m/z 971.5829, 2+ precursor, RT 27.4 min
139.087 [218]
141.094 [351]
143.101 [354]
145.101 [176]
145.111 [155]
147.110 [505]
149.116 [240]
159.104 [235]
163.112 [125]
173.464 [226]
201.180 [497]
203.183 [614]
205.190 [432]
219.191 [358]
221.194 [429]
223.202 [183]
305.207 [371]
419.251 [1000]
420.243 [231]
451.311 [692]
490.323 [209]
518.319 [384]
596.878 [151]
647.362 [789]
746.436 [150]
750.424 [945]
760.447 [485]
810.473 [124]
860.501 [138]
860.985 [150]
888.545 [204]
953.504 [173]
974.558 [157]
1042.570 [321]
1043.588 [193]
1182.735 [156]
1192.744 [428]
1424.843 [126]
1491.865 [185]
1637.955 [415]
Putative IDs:
1) [+304.2054]-NVEIK[+304.2054]PSDK[+304.2054], high, 99%
PTMs: an iTRAQ 8-plex tag on the N-terminus, an iTRAQ 8-plex tag on K5 and an iTRAQ 8-plex tag on K9
Error: -7.7 ppm
Backbone bonds with an ion: 6 of 8
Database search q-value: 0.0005
Precursor neutral mass: 1941.151 Da
Interpreted peaks:
y1	451.311
y4	750.424
y5	1182.735
y7	1424.843
b1	419.251
b2	518.319
b3	647.362
b4	760.447
b5	1192.744
b5^2	596.878
b8	1491.865
b8^2	746.436
a2	490.323

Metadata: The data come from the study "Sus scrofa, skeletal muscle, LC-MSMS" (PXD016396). Sample from Sus scrofa domesticus. Sample details: run type: fraction series; strain: Duroc x Landrace x Large White crossbred; material: longissimus dorsi skeletal muscle; multiplexed diets: control (1.31% lysine), lysine deficiency (0.83% lysine), lysine rescue, pooled reference; fraction: 10. The proteins underwent trypsin digestion. Note that the data were acquired on Orbitrap Fusion with HCD fragmentation.